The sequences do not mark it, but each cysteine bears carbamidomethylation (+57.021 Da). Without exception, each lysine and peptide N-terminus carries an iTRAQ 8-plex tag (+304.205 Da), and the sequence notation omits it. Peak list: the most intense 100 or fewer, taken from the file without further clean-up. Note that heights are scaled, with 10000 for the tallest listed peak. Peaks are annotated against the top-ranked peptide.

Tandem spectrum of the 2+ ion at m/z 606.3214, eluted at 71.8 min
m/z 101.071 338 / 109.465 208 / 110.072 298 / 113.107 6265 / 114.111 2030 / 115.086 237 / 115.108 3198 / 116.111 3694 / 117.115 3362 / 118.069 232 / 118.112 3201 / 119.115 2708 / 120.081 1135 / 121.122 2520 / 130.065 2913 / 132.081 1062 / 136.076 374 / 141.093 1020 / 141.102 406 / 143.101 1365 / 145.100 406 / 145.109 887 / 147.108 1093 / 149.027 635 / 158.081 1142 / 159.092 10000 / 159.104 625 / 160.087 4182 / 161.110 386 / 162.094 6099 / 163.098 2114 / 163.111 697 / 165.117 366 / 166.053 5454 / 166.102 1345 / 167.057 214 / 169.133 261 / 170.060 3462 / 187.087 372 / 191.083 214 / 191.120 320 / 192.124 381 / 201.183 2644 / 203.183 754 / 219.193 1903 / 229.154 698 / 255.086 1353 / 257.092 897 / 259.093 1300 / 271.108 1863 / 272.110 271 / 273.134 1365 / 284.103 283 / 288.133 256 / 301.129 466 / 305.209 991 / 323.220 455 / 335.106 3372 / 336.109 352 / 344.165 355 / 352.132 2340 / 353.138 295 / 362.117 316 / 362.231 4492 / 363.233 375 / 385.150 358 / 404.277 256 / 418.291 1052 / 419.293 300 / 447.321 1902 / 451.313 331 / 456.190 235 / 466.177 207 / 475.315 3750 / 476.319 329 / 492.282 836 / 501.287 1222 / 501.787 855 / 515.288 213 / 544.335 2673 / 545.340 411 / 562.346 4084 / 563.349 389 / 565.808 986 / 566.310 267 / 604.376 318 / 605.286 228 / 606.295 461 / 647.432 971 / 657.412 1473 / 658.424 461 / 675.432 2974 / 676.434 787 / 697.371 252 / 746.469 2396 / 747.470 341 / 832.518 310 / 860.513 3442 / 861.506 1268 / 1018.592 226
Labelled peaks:
113.107: reporter
114.111: reporter
115.108: reporter
116.111: reporter
117.115: reporter
118.112: reporter
119.115: reporter
121.122: reporter
159.092: immonium W
166.053: y1
167.057: y1 iso1
273.134: internal NW-CO
288.133: y2-CH4SO
301.129: internal NW
352.132: y2
353.138: y2 iso1
362.231: b1
363.233: b1 iso1
447.321: a2
466.177: y3
475.315: b2
476.319: b2 iso1
544.335: b3-H2O
545.340: b3-H2O iso1
562.346: b3
563.349: b3 iso1
657.412: b4-H2O
675.432: b4
676.434: b4 iso1
746.469: b5
747.470: b5 iso1
832.518: a6
860.513: b6
Likeliest peptide: GISLANWM(ox)
Assignment confidence: almost certain, 99%
Mods: oxidation on M8 | Error: -3.3 ppm | Explained intensity: 55% | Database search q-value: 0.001 | Protein: Lysozyme C (LYZ, P61626)

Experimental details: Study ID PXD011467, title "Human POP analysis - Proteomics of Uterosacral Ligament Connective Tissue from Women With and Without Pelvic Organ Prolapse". Derived from Homo sapiens. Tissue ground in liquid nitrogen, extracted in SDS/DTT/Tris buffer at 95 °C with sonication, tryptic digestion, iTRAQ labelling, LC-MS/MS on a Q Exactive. The sample: material: uterosacral ligament connective tissue. The sample was digested using trypsin. Spectra were acquired on Q Exactive.